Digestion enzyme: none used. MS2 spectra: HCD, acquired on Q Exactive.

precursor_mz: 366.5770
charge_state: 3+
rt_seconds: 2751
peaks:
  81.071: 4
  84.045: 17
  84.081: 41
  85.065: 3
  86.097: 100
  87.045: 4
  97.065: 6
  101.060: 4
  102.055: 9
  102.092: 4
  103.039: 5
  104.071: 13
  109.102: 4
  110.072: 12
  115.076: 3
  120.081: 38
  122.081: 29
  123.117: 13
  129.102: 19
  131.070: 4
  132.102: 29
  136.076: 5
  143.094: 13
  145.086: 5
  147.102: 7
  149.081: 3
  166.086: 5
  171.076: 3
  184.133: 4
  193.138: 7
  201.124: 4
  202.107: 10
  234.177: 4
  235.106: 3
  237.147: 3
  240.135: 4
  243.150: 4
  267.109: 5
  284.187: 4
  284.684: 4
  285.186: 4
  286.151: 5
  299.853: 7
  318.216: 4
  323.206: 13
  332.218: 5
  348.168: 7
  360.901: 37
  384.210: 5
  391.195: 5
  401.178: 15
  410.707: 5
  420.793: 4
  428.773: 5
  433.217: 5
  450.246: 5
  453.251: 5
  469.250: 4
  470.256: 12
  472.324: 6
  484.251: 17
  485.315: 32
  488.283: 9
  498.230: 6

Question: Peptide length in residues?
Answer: Residue count: 9.

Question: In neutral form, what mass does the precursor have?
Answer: With 1.00728 as the proton mass, (m/z − 1.00728) × 3 = 1096.709 Da.

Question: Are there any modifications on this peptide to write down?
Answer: The answer is no.

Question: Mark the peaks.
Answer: 132.102 -> y1 | 472.324 -> y4 | 420.793 -> y7++ | 485.315 -> y8++ | 240.135 -> b2-H2O | 360.901 -> parent-NH3+++ | 84.045 -> imm(E-H2O) | 84.081 -> imm(K-NH3) | 86.097 -> imm(L/I) | 102.055 -> imm(E)

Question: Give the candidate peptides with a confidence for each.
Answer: KERLVIRAL (firm)

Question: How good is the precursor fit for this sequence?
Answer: That is an error of +1.0 ppm, since the calculated m/z is 366.5766.

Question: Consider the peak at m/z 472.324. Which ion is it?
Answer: m/z 472.324, ion y4, the last 4 residues (IRAL), charge 1+.

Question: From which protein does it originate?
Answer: NIF3-like protein 1 (NIF3L1, Q9GZT8), residues 109 to 117.